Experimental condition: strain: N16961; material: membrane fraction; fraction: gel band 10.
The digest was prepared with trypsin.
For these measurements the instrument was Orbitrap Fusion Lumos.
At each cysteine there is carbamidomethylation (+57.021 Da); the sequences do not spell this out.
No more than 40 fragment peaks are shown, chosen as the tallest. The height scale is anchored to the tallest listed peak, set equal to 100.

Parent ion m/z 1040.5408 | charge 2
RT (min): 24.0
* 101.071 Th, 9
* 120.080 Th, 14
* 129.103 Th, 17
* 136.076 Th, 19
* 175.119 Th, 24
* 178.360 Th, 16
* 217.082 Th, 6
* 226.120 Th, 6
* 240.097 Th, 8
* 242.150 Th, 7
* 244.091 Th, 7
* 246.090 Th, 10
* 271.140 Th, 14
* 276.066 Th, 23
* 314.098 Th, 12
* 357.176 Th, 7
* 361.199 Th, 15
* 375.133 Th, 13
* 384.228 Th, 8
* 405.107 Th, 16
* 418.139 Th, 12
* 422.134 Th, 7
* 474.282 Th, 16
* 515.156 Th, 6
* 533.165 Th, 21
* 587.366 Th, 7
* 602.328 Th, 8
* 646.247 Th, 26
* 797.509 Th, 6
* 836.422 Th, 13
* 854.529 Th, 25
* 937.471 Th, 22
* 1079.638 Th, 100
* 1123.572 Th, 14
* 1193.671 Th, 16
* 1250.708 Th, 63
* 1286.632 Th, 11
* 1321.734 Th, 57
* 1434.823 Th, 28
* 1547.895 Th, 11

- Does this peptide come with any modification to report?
  No modifications to list.

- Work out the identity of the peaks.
  175.12 = y1 +R, 361.20 = y2 +W, 474.28 = y3 +L, 587.37 = y4 +L, 797.51 = y6 +PL, 854.53 = y7 +G, 1079.64 = y9 +PQ, 1193.67 = y10 +N, 1250.71 = y11 +G, 1321.73 = y12 +A, 1434.82 = y13 +L, 1547.90 = y14 +L, 276.07 = b2 +DC, 405.11 = b3 +E, 533.17 = b4 +Q, 646.25 = b5 +L, 515.16 = b4-H2O, 226.12 = internal-PQ, 242.15 = internal-QL, 418.14 = internal-CEQ, 101.07 = Q immonium

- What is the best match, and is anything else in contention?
  1) DCEQLLAGNPQGPLLLWR, probability 99%

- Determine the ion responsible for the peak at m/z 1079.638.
  m/z 1079.638 corresponds to y9, i.e. the last 9 residues (PQGPLLLWR), charge 1+.

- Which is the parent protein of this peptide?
  GTP pyrophosphokinase (VC_2451, H9L4Q9), residues 40 to 57.